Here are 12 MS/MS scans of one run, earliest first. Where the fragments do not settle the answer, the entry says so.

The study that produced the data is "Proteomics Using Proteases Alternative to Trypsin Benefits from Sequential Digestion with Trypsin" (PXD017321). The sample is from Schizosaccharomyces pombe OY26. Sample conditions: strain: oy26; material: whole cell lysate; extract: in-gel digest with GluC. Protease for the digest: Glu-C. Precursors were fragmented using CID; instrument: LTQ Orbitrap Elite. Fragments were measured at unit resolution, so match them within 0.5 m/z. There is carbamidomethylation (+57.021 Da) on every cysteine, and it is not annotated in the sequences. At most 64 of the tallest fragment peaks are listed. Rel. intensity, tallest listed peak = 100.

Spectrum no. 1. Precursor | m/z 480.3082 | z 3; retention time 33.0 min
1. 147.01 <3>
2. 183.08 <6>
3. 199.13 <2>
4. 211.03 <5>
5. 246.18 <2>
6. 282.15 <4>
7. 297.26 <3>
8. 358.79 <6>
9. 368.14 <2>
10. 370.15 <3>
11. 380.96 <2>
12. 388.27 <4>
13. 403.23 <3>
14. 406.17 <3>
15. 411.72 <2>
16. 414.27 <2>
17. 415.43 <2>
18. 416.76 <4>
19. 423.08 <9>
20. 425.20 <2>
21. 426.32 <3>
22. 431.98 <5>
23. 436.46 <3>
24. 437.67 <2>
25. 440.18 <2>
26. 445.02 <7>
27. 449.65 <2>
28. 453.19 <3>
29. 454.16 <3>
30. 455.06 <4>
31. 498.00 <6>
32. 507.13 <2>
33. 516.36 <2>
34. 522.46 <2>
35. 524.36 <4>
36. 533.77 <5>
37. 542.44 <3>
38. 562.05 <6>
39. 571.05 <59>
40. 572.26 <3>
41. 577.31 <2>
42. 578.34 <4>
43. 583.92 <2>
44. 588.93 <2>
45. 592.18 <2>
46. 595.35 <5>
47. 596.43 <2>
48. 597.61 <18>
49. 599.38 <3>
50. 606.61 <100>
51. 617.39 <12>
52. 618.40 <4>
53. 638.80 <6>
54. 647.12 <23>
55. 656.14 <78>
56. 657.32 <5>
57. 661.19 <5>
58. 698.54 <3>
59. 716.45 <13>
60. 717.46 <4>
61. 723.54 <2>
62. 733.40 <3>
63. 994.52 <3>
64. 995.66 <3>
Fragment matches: 246.18 [y2], 358.79 [y7^2], 388.27 [y4], 423.08 [y8^2], 516.36 [y5], 522.46 [y11^2], 524.36 [b6], 571.05 [y12^2], 577.31 [b7-H2O], 595.35 [b7], 596.43 [b7+i], 597.61 [b13^2 or y13-H2O^2], 599.38 [y6-H2O], 606.61 [y13^2], 617.39 [y6], 618.40 [y6+i], 647.12 [b14^2 or y14-H2O^2], 656.14 [y14^2], 716.45 [y7], 717.46 [y7+i], 723.54 [b8]
Candidate sequences:
- KVAPGAAKVTKAAVK (confident)
Backbone bonds with an ion: 11 of 14 | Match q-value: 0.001 | Peptide ends: one end was not made by the enzyme | Stretches of unproven order: G5-A6, V14-K15

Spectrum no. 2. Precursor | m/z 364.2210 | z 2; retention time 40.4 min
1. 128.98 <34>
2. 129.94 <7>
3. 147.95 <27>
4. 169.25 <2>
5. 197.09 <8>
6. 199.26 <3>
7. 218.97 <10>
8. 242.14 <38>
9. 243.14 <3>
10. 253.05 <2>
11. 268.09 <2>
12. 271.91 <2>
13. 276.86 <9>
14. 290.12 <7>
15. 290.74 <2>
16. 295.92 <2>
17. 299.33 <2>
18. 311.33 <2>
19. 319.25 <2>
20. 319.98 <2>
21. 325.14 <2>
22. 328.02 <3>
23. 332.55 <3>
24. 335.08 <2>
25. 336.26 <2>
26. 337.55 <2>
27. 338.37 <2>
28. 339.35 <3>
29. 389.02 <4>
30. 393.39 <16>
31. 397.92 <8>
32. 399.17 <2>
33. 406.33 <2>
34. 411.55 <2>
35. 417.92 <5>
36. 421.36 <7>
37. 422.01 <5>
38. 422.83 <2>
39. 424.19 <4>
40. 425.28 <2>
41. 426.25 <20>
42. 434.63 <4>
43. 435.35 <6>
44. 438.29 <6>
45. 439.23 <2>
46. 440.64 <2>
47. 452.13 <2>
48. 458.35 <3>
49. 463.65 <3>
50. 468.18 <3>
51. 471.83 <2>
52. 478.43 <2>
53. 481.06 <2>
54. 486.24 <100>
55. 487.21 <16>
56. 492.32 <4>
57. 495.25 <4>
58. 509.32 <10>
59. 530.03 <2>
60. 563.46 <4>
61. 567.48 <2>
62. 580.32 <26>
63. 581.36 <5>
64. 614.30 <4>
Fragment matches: 147.95 [y1], 218.97 [y2], 242.14 [b2], 290.12 [y3], 438.29 [b4], 439.23 [b4+i], 468.18 [y5-H2O], 486.24 [y5], 487.21 [y5+i], 492.32 [b5-NH3], 509.32 [b5], 580.32 [b6], 581.36 [b6+i], 614.30 [y6]
Candidate sequences:
- LKPVAAE (confident)
Backbone bonds with an ion: 5 of 6 | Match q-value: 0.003 | Peptide ends: one end was not made by the enzyme | Stretches of unproven order: P3-V4

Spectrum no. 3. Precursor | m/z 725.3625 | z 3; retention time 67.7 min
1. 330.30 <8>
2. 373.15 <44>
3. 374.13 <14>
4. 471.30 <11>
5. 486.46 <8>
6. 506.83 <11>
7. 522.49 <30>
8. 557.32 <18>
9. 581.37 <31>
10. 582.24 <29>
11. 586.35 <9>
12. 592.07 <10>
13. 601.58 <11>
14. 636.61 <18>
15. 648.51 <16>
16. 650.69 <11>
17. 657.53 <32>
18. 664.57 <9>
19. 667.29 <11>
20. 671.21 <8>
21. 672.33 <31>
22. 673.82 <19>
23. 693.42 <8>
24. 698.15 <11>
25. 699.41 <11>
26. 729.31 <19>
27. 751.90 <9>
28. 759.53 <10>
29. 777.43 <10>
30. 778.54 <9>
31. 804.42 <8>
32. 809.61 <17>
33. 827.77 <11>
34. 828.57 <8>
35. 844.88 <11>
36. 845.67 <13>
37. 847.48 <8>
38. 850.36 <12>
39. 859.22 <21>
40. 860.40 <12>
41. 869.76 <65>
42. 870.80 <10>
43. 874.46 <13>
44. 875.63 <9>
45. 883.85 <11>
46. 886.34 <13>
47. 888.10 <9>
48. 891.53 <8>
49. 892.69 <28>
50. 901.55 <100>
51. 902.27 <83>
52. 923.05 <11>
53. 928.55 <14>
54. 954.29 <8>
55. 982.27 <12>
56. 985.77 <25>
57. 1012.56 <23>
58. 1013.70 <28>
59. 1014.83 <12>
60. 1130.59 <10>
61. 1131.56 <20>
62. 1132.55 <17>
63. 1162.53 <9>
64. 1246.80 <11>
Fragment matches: 506.83 [y9^2], 581.37 [b10^2], 729.31 [y6], 804.42 [b7], 827.77 [b15^2], 1012.56 [y9], 1013.70 [b18^2]
Candidate sequences:
- MRKAMDAIEDPSVPLDQKE via the M+1 peak (fairly confident)
- SVANPIM[Oxidation]AKIYQAGGAPGGMPGA (doubtful)
The evidence is split between these peptides.
Backbone bonds with an ion: 5 of 18 | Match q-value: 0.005 | Stretches of unproven order: M1-A7, I8-D10, P11-V13, P14-L15, D16-K18

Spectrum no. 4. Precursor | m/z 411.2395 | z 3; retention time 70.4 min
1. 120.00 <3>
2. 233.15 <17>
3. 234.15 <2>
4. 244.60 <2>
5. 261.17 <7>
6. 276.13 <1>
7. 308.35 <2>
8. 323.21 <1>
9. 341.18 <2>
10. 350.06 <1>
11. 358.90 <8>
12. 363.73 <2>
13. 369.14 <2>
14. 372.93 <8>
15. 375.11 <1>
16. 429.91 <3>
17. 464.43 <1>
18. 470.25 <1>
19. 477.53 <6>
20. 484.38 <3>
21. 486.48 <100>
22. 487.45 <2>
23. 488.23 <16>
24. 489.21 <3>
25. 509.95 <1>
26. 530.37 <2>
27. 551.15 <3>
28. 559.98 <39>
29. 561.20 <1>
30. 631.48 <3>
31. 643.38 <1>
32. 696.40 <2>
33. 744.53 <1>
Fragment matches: 120.00 [immonium F], 233.15 [a2], 244.60 [y4^2], 261.17 [b2], 363.73 [b6-H2O^2], 372.93 [b6^2], 429.91 [y7^2], 486.48 [y8^2], 488.23 [y4], 489.21 [y4+i], 559.98 [y9^2]
Candidate sequences:
- LFIRITPDKE (confident)
Backbone bonds with an ion: 4 of 9 | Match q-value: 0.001 | Peptide ends: one end was not made by the enzyme | Stretches of unproven order: R4-T6, P7-E10

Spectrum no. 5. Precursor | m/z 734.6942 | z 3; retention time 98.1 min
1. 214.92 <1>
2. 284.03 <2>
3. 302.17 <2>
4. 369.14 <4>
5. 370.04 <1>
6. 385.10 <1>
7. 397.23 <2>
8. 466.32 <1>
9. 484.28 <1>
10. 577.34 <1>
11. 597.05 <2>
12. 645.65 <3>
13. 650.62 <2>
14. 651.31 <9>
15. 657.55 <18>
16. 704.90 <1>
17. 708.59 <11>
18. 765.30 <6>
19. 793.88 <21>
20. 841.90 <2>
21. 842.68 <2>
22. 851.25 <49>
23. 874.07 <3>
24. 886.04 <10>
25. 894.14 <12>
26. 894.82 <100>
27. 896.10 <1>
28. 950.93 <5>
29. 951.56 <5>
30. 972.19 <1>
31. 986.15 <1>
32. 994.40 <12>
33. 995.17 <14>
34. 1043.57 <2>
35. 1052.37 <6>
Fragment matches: 284.03 [b3-H2O], 302.17 [b3], 651.31 [y11^2], 657.55 [y18-H2O^3], 708.59 [y12^2], 765.30 [y13^2], 793.88 [y14^2], 851.25 [y15^2], 894.82 [y16^2], 950.93 [y17^2], 994.40 [y18^2], 1052.37 [y19^2]
Candidate sequences:
- VDSLSN[Deamidated]GIDFSSSITRARFE (doubtful)

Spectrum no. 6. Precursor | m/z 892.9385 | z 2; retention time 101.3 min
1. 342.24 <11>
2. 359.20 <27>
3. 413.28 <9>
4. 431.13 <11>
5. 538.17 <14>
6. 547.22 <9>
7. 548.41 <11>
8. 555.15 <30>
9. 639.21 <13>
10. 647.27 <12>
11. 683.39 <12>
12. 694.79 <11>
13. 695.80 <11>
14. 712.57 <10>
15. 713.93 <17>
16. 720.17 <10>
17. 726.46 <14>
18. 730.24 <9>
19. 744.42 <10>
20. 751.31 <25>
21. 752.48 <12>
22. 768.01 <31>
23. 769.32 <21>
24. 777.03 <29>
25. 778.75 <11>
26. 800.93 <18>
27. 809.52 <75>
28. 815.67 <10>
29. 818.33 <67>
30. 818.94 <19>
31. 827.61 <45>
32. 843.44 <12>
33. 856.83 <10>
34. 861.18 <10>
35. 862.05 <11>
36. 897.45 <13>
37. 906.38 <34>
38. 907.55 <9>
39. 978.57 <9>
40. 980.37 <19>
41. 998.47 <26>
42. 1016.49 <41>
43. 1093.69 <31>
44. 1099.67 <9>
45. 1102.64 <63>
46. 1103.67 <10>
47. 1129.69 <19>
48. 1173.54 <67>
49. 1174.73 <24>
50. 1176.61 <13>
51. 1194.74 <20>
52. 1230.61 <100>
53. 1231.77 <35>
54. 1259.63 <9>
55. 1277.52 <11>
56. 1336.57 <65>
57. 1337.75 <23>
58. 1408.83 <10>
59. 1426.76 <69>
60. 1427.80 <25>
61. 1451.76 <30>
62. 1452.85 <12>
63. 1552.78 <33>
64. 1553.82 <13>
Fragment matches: 342.24 [b3-NH3], 359.20 [b3], 431.13 [y4-H2O], 538.17 [b5-NH3], 555.15 [b5], 639.21 [b6-NH3], 683.39 [y6], 713.93 [y13^2], 726.46 [b13^2], 751.31 [b7-H2O], 769.32 [b7], 777.03 [b14^2], 827.61 [b15^2], 906.38 [b8], 907.55 [b8+i], 998.47 [y9-H2O], 1016.49 [y9], 1102.64 [b10], 1103.67 [b10+i], 1129.69 [y10], 1173.54 [b11], 1174.73 [b11+i], 1230.61 [y11], 1231.77 [y11+i], 1336.57 [b12], 1337.75 [b12+i], 1408.83 [y13-H2O], 1426.76 [y13], 1427.80 [y13+i], 1451.76 [b13], 1452.85 [b13+i], 1552.78 [b14], 1553.82 [b14+i]
Candidate sequences:
- NN[Deamidated]EPVTLHPVAYDTTI (leaning)
- N[Deamidated]NEPVTLHPVAYDTTI (doubtful)
Localization is not certain.

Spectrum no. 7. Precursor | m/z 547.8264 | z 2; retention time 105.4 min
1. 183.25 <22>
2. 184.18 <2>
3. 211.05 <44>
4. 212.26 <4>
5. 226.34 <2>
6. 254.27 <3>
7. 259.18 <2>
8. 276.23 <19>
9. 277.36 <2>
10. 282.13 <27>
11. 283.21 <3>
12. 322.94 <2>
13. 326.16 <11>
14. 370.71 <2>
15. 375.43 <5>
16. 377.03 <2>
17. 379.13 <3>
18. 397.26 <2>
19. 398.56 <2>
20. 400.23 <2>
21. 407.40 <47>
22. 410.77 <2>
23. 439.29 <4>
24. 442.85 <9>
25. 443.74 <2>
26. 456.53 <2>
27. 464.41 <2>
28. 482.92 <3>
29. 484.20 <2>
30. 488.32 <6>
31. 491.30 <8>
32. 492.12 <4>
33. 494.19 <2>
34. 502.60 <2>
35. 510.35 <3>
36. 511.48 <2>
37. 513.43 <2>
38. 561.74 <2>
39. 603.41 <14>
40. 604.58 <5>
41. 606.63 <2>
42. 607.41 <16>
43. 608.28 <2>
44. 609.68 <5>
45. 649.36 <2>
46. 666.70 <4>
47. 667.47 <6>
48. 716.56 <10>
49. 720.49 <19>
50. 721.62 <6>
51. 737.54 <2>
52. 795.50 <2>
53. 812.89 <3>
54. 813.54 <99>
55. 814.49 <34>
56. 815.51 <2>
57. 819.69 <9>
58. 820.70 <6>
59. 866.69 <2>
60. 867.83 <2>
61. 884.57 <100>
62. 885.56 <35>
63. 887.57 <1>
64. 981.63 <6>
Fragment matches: no ion series assigned
Candidate sequences: no reliable match

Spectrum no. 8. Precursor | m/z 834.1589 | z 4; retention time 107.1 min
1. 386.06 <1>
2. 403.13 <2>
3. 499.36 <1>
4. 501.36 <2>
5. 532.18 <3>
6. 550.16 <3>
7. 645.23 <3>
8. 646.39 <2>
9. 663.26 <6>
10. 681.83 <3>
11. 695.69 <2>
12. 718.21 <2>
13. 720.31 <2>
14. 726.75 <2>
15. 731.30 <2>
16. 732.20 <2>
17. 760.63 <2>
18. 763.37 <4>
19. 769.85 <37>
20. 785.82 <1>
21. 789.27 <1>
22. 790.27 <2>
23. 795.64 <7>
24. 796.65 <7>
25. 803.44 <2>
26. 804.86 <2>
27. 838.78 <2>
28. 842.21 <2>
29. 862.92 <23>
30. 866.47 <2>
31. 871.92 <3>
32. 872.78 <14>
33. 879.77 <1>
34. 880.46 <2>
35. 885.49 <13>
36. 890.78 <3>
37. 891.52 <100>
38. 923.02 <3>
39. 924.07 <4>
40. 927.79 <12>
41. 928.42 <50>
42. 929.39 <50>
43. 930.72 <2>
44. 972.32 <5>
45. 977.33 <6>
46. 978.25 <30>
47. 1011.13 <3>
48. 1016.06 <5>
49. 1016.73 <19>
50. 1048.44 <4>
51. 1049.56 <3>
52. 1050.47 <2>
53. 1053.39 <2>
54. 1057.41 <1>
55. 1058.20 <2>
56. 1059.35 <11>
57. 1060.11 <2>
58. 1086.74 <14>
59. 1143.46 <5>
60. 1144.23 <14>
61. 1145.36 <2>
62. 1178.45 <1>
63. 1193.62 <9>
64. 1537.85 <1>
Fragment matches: no ion series assigned
Candidate sequences: none found

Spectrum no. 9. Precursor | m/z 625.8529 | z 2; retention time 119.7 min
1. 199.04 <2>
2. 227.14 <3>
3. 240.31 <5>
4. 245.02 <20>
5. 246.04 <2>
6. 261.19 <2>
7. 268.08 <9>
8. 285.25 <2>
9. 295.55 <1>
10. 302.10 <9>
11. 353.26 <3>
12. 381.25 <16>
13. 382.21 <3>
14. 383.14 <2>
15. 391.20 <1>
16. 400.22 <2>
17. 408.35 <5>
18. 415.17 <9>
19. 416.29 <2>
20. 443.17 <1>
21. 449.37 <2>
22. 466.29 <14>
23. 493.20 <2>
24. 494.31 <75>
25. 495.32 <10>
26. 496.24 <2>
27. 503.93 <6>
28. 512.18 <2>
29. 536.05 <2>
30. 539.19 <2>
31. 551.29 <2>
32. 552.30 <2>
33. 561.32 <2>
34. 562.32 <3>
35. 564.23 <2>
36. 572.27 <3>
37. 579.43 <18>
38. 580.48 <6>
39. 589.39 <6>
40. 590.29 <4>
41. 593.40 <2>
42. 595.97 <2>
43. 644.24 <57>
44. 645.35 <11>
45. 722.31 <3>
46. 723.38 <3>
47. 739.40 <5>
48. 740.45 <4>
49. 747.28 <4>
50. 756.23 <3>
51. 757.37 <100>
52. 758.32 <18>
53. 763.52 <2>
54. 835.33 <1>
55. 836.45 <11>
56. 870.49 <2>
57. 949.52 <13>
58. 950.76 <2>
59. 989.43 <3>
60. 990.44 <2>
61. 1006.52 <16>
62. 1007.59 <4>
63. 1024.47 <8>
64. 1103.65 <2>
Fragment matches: 227.14 [b2], 245.02 [y2], 302.10 [y3], 353.26 [a4], 381.25 [b4], 382.21 [b4+i], 415.17 [y4], 416.29 [y4+i], 466.29 [a5], 494.31 [b5], 495.32 [b5+i], 512.18 [y5-NH3], 579.43 [a6], 589.39 [b6-H2O], 644.24 [y6], 645.35 [y6+i], 722.31 [b7], 739.40 [y7-H2O], 757.37 [y7], 758.32 [y7+i], 836.45 [b8], 870.49 [y8], 949.52 [b9], 989.43 [b10-NH3], 990.44 [b10-NH3+i], 1006.52 [b10], 1007.59 [b10+i], 1024.47 [y10], 1103.65 [b11]
Candidate sequences:
- ILPGILN[Deamidated]NLGPE (leaning)
- ILPGILNN[Deamidated]LGPE (doubtful)
Localization is not certain.

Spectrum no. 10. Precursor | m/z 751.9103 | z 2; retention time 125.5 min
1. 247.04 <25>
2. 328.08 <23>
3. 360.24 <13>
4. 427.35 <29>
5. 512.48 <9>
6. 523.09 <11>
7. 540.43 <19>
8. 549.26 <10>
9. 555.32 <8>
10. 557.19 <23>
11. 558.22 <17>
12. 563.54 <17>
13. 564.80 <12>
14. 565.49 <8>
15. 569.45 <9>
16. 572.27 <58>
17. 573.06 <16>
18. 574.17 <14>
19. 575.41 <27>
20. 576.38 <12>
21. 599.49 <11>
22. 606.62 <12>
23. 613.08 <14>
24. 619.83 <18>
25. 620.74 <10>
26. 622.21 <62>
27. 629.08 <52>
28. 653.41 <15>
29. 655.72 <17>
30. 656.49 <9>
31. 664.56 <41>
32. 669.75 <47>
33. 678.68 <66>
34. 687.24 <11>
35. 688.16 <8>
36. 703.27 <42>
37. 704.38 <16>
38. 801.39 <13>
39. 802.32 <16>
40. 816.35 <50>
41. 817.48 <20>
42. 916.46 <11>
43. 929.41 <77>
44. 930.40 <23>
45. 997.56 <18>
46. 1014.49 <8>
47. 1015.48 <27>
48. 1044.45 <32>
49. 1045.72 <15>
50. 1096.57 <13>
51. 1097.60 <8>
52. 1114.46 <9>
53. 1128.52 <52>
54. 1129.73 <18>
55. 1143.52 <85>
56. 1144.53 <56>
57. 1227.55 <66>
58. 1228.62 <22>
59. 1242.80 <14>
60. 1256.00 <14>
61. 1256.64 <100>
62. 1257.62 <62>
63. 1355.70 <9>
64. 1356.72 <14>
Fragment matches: 247.04 [y2], 360.24 [y3], 557.19 [b5-H2O], 572.27 [b10^2], 687.24 [y6], 703.27 [b6], 704.38 [b6+i], 816.35 [b7], 817.48 [b7+i], 929.41 [b8], 930.40 [b8+i], 1044.45 [b9], 1128.52 [y10], 1143.52 [b10], 1144.53 [b10+i], 1256.64 [b11], 1257.62 [b11+i], 1355.70 [b12]
Candidate sequences:
- KMN[Deamidated]SLQLLDVLVE (fairly confident)
Backbone bonds with an ion: 8 of 12 | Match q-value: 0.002 | Stretches of unproven order: K1-N3, S4-Q6

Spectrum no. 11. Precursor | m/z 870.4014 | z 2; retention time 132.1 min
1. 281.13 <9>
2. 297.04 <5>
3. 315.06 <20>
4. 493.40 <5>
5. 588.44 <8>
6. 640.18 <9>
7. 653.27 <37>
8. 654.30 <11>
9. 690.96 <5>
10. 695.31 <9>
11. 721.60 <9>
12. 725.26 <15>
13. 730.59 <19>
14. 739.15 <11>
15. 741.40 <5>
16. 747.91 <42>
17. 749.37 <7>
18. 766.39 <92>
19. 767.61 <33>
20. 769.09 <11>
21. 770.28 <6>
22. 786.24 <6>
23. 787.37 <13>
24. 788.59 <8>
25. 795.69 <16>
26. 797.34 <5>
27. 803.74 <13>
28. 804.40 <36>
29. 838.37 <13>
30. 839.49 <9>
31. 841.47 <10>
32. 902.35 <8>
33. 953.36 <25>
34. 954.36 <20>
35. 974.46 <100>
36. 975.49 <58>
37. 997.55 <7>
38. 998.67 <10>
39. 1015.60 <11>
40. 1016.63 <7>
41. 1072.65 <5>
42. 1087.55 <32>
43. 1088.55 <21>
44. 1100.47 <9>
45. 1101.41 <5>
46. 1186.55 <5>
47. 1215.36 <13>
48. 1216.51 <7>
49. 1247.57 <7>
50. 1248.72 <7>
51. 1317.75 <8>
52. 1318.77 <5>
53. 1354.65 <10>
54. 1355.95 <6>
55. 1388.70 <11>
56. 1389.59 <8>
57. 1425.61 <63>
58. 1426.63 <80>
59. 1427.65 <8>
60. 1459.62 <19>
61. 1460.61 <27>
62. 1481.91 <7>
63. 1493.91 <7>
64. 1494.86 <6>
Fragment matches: 281.13 [y2], 297.04 [b3-H2O], 315.06 [b3], 640.18 [b6], 725.26 [y7], 787.37 [b7], 838.37 [y8], 839.49 [y8+i], 902.35 [b8], 953.36 [y9], 997.55 [b9-H2O], 1015.60 [b9], 1016.63 [b9+i], 1072.65 [b10], 1100.47 [y10], 1101.41 [y10+i], 1186.55 [b11], 1215.36 [y11], 1216.51 [y11+i], 1317.75 [b12], 1318.77 [b12+i], 1388.70 [b13], 1389.59 [b13+i], 1425.61 [y13], 1459.62 [b14]
Candidate sequences:
- NSIPLDFDLGNMAAFD (confident)
Backbone bonds with an ion: 11 of 15 | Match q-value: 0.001 | Peptide ends: one end was not made by the enzyme | Stretches of unproven order: N1-I3, P4-L5, F15-D16

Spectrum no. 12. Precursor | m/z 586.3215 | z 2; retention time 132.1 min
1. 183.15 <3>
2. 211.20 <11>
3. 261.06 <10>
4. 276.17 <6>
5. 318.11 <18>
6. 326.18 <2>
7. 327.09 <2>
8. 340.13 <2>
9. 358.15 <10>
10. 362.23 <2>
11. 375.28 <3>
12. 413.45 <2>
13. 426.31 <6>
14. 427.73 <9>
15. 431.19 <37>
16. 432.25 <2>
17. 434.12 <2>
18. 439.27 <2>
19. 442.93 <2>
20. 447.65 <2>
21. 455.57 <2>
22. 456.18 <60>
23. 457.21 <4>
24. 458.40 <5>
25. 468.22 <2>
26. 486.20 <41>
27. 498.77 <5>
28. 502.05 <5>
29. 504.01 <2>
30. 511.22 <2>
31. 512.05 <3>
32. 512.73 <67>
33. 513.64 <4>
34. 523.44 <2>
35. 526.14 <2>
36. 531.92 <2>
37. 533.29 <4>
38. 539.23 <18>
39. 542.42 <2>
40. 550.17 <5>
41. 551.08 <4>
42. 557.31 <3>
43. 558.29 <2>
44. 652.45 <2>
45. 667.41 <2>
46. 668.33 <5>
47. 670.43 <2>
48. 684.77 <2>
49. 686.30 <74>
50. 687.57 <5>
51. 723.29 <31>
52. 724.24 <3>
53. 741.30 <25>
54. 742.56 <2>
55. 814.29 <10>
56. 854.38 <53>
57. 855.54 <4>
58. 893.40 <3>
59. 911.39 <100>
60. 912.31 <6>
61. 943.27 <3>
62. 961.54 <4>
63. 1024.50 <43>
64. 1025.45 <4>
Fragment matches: 183.15 [a2], 211.20 [b2], 261.06 [y2], 318.11 [y3], 340.13 [b3-H2O], 358.15 [b3], 431.19 [y4], 432.25 [y4+i], 468.22 [b4-H2O], 486.20 [b4], 668.33 [y7-H2O], 686.30 [y7], 723.29 [b7-H2O], 741.30 [b7], 814.29 [y8], 854.38 [b8], 855.54 [b8+i], 893.40 [b9-H2O], 911.39 [b9], 912.31 [b9+i], 961.54 [y9], 1024.50 [b10], 1025.45 [b10+i]
Candidate sequences:
- [Delta:H(2)C(2)]-ALFQPSALGLE (leaning)